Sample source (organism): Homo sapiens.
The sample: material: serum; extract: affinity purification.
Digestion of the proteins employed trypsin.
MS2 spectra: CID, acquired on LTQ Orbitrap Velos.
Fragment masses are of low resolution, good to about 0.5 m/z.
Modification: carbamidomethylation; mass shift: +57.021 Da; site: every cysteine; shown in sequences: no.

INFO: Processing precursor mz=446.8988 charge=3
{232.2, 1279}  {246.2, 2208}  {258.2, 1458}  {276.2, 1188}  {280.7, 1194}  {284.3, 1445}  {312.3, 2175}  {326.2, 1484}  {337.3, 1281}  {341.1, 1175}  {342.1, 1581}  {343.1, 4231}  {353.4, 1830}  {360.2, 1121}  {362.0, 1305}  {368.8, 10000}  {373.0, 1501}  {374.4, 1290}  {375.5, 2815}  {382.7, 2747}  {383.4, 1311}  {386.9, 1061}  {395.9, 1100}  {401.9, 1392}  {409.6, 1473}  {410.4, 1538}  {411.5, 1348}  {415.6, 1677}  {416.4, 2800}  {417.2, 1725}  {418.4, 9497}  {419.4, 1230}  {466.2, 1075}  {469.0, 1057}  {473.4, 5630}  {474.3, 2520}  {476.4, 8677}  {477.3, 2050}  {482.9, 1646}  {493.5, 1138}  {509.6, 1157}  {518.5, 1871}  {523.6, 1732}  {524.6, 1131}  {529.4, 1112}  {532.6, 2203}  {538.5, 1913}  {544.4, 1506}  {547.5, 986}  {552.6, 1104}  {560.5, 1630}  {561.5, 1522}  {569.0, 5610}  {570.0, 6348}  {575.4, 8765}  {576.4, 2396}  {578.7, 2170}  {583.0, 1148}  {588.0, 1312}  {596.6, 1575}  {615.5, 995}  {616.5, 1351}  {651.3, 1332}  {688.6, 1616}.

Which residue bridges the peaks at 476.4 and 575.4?
Here the gap is 99.0, a match for valine (V) with its residue mass of 99.1.

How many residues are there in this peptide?
The peptide has 11 residues.

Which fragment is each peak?
y5 (575.4) | y4 (476.4) | b4-H2O (473.4) | y5 iso1 (576.4) | b9²⁺ (532.6) | y4 iso1 (477.3) | b8²⁺ (482.9) | y6 (688.6) | b5²⁺ or a3 (326.2) | b5 (651.3) | y2 (276.2) | y8²⁺ (493.5)

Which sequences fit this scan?
1. (-17.03)-QNKHCLVTVEK, 99%

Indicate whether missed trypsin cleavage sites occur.
Missed cleavage count: 1; located after K3.

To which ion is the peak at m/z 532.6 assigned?
m/z 532.6 is assigned as b9²⁺, that is, the first 9 residues (QNKHCLVTV), charge 2+.

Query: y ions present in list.
y2, y4, y5, y6 and y8.

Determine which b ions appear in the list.
b5, b8 and b9.